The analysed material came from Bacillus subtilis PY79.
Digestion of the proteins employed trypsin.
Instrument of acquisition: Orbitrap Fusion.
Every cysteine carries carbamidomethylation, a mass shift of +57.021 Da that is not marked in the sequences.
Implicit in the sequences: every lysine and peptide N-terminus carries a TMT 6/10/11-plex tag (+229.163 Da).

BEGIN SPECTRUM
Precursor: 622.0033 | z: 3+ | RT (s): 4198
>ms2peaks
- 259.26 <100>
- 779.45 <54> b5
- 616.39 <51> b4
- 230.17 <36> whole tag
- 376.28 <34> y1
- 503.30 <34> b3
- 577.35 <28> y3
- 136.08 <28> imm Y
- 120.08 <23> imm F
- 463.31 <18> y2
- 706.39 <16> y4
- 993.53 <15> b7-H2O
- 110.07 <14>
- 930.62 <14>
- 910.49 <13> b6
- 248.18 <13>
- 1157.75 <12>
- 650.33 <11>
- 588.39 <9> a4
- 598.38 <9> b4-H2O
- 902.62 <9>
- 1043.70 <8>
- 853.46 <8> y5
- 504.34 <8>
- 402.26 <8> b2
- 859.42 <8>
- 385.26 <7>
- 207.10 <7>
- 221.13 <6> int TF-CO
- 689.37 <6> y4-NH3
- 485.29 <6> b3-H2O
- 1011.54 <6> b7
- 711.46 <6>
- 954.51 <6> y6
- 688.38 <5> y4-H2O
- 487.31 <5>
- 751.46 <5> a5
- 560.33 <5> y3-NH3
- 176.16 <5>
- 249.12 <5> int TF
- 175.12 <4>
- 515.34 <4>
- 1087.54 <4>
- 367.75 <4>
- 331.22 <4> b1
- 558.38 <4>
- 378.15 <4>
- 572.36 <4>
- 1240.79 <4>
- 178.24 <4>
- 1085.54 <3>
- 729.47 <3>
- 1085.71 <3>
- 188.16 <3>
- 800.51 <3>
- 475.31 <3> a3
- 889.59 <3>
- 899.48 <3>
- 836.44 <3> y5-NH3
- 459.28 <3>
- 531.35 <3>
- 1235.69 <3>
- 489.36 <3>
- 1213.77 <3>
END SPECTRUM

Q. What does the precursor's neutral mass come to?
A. 1862.988 Da, where the mass equals 3 times (m/z − 1.00728).

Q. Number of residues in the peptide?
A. The peptide is 12 residues long.

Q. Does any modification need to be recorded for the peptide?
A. No reportable modification.

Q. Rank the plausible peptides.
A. TATIYMTFENSK (confidence 99%)

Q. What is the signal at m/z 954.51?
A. m/z 954.51 is assigned as y6, that is, the last 6 residues (TFENSK), charge 1+.